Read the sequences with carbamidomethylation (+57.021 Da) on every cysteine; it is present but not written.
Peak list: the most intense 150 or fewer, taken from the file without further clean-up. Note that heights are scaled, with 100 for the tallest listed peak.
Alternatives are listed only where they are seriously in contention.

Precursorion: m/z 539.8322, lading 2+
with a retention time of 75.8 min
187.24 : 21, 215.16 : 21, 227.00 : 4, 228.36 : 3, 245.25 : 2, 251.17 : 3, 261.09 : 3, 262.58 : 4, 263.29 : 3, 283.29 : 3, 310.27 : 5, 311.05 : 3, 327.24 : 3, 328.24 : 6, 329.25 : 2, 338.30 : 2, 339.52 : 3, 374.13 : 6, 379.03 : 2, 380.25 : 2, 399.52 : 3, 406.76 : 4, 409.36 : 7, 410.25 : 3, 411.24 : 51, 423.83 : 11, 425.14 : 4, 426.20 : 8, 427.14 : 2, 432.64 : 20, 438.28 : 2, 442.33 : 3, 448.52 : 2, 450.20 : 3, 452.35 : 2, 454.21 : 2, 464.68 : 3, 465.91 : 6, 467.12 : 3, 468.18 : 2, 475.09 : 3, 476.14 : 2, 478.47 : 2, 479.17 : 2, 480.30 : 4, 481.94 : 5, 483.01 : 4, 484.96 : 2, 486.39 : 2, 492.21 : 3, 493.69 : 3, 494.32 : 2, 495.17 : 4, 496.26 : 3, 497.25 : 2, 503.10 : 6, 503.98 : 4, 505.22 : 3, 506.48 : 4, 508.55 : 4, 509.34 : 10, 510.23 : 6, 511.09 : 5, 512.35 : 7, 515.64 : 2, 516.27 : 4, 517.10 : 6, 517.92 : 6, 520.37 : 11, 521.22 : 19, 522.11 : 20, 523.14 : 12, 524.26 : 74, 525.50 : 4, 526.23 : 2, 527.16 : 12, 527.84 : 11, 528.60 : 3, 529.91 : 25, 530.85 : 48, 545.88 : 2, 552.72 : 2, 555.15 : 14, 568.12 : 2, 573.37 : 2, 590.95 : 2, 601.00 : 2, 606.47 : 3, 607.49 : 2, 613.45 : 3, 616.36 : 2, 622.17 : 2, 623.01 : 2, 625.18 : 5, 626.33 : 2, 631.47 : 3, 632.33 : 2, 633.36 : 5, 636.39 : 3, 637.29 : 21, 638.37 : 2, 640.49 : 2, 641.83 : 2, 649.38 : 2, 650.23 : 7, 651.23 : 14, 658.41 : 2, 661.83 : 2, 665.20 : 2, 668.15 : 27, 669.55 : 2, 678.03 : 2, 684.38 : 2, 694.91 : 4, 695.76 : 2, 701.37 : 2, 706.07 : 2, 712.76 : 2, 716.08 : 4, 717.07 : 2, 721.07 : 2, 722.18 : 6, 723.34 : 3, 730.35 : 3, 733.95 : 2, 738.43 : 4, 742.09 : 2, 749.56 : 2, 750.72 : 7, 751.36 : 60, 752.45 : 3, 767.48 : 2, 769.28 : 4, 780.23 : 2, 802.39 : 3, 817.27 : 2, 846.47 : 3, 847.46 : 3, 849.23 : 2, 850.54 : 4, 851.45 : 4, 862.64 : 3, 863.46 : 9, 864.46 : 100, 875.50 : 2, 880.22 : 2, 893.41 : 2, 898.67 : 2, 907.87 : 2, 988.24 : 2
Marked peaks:
ion	m/z
a2	187.24
b2	215.16
b3	328.24
y3	411.24
y7-H2O 2+	423.83
b4-NH3	425.14
y7 2+	432.64
b4	442.33
y4	524.26
prec-H2O 2+	530.85
b5	555.15
y5	637.29
y5 isotope	638.37
b6-NH3	651.23
b6	668.15
y6	751.36
y7-H2O	846.47
y7	864.46
Top candidate: TLINILTER[Label:13C(6)]
Est. probability: 0.99
Modified residues: a heavy SILAC label on R9
Calculated monoisotopic mass: 1077.6489 Da
Error: +0.8 ppm
Matched intensity: 50%
From protein: Annexin A3 (Anxa3, O35639)
Species: Mus musculus
Neutral mass: 1077.650 Da
Order not fixed by the main ion series: T1-L2, T7-R9

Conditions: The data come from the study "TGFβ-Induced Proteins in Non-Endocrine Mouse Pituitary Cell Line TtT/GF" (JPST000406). This one is from Mus musculus. Sample details: strain: TtT/GF; material: cultured cells; silac mix: vehicle (light) and TGFβ (heavy); fraction: fraction 10. Digestion: trypsin. The peptides were measured on LTQ Orbitrap. MS2 resolution: low (0.5 m/z tolerance).